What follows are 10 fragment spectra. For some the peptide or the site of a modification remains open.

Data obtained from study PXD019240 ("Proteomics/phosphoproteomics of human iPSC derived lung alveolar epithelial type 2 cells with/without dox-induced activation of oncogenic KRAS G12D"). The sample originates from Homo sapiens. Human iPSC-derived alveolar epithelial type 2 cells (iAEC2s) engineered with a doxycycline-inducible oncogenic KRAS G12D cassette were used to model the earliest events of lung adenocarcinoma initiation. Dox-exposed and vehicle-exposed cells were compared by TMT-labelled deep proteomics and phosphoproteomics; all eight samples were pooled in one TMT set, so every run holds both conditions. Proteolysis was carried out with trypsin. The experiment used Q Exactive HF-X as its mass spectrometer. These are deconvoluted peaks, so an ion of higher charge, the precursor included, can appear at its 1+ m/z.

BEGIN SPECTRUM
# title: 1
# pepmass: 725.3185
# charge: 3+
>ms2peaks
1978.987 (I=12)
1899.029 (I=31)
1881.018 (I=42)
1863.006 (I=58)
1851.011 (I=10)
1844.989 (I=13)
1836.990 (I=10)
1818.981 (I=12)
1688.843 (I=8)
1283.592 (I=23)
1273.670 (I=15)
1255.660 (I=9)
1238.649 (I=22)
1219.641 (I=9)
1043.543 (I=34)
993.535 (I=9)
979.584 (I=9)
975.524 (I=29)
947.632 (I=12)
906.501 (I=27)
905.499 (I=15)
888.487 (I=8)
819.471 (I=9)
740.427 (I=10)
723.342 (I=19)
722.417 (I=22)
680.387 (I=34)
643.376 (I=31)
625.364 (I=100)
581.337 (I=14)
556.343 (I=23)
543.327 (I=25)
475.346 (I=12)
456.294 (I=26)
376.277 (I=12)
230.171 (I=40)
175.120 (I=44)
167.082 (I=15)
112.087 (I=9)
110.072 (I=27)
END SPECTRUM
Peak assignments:
mz,ion
110.072,imm(H)
112.087,imm(R-NH3)
175.120,y1+
230.171,cleaved tag
456.294,y4+
543.327,y5+
556.343,b3-H2O+
643.376,b4-H3PO4+
680.387,y6+
723.342,b4-H2O+
740.427,b5-H3PO4+
905.499,y8+
Interpretation: (+229.16)-RTSS(+79.97)PPS(+79.97)S(+79.97)PQHSPALR, less likely; or (+229.16)-RT(+79.97)SSPPS(+79.97)S(+79.97)PQHSPALR, less likely; or (+229.16)-RTS(+79.97)SPPS(+79.97)S(+79.97)PQHSPALR, less likely
Localization is not certain.

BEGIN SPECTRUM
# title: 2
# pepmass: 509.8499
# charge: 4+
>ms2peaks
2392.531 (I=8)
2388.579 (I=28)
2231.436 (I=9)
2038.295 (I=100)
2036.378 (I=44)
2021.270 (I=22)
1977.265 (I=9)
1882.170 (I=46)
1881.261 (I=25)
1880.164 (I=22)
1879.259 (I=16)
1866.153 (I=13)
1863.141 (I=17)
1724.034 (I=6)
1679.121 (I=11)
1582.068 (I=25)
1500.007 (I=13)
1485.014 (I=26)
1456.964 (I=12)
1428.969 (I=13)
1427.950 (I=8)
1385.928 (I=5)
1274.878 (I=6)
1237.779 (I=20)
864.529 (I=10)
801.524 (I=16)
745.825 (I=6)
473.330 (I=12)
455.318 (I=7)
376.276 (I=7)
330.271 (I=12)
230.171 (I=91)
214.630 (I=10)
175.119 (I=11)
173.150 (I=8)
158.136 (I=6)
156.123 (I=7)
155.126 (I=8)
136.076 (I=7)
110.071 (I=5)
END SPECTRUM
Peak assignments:
mz,ion
230.171,cleaved tag
330.271,a1+
376.276,y1+
455.318,b2+
473.330,y2+
1274.878,y5+
1485.014,y7+
1582.068,y8+
1679.121,y9+
2036.378,prec+
Interpretation: (+229.16)-KPPPISK(+229.16)K(+229.16)PK(+229.16), more likely than not; or K(+229.16)PPPISK(+229.16)K(+229.16)PK(+229.16), less likely
Localization is not certain.

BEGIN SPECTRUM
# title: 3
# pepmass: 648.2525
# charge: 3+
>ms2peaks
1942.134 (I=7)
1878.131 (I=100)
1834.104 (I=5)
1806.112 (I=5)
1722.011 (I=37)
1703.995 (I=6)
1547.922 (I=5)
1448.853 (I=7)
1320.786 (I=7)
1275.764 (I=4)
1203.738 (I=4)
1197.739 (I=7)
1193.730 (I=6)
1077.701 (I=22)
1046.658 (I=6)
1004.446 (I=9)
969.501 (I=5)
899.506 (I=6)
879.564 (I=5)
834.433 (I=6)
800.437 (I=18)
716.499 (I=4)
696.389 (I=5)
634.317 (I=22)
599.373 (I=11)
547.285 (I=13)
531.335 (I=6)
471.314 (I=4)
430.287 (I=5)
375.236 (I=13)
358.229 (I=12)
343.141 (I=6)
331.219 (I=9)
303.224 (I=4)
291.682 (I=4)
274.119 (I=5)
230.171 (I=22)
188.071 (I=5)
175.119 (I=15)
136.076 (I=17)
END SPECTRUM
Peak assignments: none
Interpretation: unassigned

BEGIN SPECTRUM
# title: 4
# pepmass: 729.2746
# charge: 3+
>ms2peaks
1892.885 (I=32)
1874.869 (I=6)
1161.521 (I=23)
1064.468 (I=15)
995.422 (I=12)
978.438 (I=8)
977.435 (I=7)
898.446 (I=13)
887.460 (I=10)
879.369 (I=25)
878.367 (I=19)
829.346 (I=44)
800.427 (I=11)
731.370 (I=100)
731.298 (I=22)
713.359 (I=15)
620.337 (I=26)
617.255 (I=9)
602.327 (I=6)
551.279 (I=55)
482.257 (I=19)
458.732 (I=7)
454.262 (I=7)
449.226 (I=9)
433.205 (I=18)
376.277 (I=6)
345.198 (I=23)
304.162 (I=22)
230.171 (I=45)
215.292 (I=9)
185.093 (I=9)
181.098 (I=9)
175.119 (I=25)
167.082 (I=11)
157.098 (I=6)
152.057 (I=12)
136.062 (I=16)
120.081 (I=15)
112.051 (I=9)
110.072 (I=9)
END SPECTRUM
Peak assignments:
mz,ion
110.072,imm(H)
120.081,imm(F)
157.098,internal PS-CO
167.082,internal PS-H2O
175.119,y1+
185.093,internal PS
230.171,cleaved tag
304.162,y2+
345.198,b1+
433.205,y3+
454.262,a2+
482.257,b2+
551.279,b3-H3PO4+
617.255,y5-H3PO4+
731.298,y6-H3PO4+
829.346,b5-H3PO4+
878.367,y7-H3PO4+
977.435,y8-H3PO4+
978.438,y8-H3PO4+ iso1
1064.468,y9-H3PO4+
1161.521,y10-H3PO4+
Interpretation: (+229.16)-DHS(+79.97)PT(+79.97)PSVFNS(+79.97)DEER, almost certain

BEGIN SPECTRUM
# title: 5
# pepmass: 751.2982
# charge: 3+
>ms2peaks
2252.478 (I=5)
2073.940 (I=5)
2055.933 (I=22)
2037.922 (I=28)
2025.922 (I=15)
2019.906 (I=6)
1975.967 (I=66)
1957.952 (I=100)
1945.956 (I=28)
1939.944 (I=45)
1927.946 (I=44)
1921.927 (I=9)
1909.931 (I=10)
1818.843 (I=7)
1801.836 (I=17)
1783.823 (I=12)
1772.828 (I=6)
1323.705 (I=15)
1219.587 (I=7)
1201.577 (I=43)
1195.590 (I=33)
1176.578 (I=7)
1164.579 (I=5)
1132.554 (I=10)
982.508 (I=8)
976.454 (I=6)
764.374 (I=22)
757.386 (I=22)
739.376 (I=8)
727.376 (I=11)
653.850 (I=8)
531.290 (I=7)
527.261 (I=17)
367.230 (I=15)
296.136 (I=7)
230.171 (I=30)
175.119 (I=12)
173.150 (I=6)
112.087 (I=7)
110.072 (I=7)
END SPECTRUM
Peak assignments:
mz,ion
110.072,imm(H)
112.087,imm(R-NH3)
175.119,y1+
230.171,cleaved tag
367.230,b1+
527.261,b2+
531.290,y5-H3PO4+
757.386,y7-H3PO4+
764.374,b5-H3PO4+
976.454,b7-H3PO4+
1132.554,b8-H3PO4+
Interpretation: (+229.16)-HC(+57.02)APS(+79.97)PDRS(+79.97)PELS(+79.97)SSR, less likely; or (+229.16)-HC(+57.02)APS(+79.97)PDRS(+79.97)PELSSS(+79.97)R, less likely; or (+229.16)-HC(+57.02)APS(+79.97)PDRS(+79.97)PELSS(+79.97)SR, less likely
Localization is not certain.

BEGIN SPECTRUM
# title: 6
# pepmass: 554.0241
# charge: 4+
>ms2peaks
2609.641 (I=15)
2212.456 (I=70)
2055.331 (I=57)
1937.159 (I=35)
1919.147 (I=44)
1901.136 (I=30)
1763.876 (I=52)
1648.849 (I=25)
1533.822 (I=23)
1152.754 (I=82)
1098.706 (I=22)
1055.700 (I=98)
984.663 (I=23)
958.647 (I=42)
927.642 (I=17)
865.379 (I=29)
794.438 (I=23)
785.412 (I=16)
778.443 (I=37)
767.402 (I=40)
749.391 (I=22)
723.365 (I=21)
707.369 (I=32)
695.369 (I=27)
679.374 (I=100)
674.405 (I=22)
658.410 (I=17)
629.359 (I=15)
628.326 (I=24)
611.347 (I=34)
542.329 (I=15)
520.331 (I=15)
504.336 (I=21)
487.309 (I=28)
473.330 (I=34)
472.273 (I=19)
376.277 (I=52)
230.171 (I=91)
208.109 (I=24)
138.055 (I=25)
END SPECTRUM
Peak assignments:
mz,ion
230.171,cleaved tag
376.277,y1+
487.309,y2-NH3+
504.336,y2+
542.329,b3-H3PO4+
629.359,b4-H3PO4+
958.647,y4+
1055.700,y5+
1152.754,y6+
Interpretation: (+229.16)-S(+79.97)RSSS(+79.97)S(+79.97)PPPK(+229.16)QK(+229.16), more likely than not; or (+229.16)-SRS(+79.97)SS(+79.97)S(+79.97)PPPK(+229.16)QK(+229.16), less likely; or (+229.16)-SRSS(+79.97)S(+79.97)S(+79.97)PPPK(+229.16)QK(+229.16), less likely
Localization is not certain.

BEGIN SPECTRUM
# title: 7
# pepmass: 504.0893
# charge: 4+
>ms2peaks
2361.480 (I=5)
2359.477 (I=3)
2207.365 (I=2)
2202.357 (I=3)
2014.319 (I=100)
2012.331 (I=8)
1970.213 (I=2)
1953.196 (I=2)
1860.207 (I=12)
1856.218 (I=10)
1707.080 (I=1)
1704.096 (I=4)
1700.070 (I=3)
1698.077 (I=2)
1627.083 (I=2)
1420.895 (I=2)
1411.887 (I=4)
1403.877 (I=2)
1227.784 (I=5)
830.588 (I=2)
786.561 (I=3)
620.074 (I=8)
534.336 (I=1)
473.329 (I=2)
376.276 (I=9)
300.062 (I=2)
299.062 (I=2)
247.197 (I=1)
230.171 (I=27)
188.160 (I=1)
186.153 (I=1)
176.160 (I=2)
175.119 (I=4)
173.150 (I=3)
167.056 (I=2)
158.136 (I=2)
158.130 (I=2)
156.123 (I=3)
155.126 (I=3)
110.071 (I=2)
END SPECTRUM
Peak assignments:
mz,ion
230.171,cleaved tag
376.276,y1+
786.561,b3+
830.588,y3+
1227.784,y8+
Interpretation: AK(+229.16)K(+229.16)PAGATPK(+229.16)K(+229.16), about even

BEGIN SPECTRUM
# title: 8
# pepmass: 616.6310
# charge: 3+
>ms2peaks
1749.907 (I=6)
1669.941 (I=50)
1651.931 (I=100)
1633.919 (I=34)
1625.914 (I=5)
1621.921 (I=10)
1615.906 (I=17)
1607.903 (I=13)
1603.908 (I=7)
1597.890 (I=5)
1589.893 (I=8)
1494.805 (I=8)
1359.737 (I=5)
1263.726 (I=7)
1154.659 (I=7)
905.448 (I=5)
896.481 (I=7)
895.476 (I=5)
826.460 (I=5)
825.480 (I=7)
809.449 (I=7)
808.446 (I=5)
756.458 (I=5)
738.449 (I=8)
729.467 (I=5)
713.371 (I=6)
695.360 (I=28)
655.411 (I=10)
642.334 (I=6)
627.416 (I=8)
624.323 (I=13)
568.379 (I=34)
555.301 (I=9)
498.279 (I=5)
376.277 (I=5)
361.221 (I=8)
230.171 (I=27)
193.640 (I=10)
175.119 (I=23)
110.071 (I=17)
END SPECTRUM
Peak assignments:
mz,ion
110.071,imm(H)
175.119,y1+
193.640,b1++
230.171,cleaved tag
361.221,y3+
498.279,y4+
555.301,y5+
568.379,b3-H3PO4+
624.323,y6-H2O+
642.334,y6+
655.411,b4-H3PO4+
695.360,y7-H2O+
713.371,y7+
756.458,b5-H3PO4+
808.446,y8-H2O+
809.449,y8-H2O+ iso1
826.460,y8+
895.476,y9-H3PO4+
896.481,y9-H3PO4+ iso1
Interpretation: (+229.16)-RLS(+79.97)STS(+79.97)LASGHSVR as its M+1 isotope, less likely; or (+229.16)-RLSST(+79.97)S(+79.97)LASGHSVR as its M+1 isotope, less likely; or (+229.16)-RLSS(+79.97)TS(+79.97)LASGHSVR as its M+1 isotope, less likely; or (+229.16)-RLS(+79.97)STSLAS(+79.97)GHSVR as its M+1 isotope, less likely
Localization is not certain.

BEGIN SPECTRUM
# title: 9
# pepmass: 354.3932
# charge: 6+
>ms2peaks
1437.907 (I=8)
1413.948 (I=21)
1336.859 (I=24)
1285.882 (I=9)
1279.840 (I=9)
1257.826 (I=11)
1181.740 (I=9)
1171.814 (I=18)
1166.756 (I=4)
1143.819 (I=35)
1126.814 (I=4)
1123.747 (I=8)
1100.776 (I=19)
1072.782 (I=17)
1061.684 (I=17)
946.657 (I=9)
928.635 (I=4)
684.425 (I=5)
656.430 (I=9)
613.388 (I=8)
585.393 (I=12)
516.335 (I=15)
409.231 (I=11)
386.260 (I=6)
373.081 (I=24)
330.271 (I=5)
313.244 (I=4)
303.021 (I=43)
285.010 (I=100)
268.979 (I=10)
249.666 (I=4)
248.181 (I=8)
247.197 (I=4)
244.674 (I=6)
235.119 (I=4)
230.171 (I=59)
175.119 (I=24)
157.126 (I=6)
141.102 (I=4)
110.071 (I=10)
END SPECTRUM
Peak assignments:
mz,ion
110.071,imm(H)
175.119,y1+
230.171,cleaved tag
249.666,b3-H2O++
330.271,a1+
409.231,y3+
516.335,b3+
585.393,a4+
613.388,b4+
656.430,a5+
684.425,b5+
1123.747,y5+
1279.840,y7+
1336.859,y8+
1437.907,y9+
Interpretation: (+229.16)-KSAPATGGVK(+229.16)K(+229.16)PHR, more likely than not; or K(+229.16)SAPATGGVK(+229.16)K(+229.16)PHR, less likely
Localization is not certain.

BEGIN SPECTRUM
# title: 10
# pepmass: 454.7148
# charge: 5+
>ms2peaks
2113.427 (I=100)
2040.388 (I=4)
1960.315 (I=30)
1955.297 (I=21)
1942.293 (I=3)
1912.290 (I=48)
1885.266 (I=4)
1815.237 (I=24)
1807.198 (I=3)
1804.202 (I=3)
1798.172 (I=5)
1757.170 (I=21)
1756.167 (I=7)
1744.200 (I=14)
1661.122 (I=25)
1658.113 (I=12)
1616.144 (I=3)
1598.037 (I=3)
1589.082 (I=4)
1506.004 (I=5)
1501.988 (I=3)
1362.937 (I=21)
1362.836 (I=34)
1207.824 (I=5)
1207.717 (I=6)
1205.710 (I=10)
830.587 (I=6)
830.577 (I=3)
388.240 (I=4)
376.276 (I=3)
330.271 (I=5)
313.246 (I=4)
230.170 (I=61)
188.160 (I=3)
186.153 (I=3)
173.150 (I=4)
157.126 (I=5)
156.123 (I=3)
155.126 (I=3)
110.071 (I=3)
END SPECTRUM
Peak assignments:
mz,ion
230.170,cleaved tag
330.271,a1+
376.276,y1+
830.587,y3+
1616.144,y6+
1744.200,y8+
1815.237,y9+
1912.290,y10+
Interpretation: (+229.16)-KPAGAAK(+229.16)K(+229.16)PK(+229.16)K(+229.16), more likely than not; or K(+229.16)PAGAAK(+229.16)K(+229.16)PK(+229.16)K(+229.16), less likely
Localization is not certain.